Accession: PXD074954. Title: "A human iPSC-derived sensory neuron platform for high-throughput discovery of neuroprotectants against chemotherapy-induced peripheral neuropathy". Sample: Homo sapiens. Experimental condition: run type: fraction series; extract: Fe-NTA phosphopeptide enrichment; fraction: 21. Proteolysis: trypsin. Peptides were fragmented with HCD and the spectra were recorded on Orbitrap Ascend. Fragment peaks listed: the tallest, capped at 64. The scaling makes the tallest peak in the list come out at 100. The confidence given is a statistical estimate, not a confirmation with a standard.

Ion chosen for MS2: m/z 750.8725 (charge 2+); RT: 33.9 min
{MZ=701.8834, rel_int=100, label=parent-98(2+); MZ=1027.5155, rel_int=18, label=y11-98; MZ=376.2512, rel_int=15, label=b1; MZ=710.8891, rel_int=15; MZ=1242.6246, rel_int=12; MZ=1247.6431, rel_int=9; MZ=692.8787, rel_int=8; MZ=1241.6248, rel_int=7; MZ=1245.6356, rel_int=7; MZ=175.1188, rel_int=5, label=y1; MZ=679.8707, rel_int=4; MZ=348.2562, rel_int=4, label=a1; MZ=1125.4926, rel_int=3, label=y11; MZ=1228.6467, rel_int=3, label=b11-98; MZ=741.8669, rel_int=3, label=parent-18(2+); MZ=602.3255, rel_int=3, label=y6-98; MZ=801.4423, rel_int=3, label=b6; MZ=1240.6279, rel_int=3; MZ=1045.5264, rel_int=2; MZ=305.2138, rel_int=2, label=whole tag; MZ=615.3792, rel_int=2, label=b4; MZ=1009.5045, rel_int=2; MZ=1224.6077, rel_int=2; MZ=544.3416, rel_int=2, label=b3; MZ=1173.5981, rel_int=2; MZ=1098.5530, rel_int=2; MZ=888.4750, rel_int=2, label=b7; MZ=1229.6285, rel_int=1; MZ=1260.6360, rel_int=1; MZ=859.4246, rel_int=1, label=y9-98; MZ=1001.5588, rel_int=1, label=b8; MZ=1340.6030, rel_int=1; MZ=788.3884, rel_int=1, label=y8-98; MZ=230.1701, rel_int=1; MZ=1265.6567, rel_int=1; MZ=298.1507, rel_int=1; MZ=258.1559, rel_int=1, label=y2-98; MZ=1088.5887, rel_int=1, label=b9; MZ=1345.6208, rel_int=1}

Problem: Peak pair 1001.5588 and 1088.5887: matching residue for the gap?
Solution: The two peaks differ by 87.0299; this matches serine (S), residue mass 87.0320.

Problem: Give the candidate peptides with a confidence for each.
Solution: [TMTpro]-APAAGESLSGT[Phospho]R
Certainty: almost certain, 98%
Alternative assignments: none close

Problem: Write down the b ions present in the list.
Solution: b1, b3, b4, b6, b7, b8 and b9.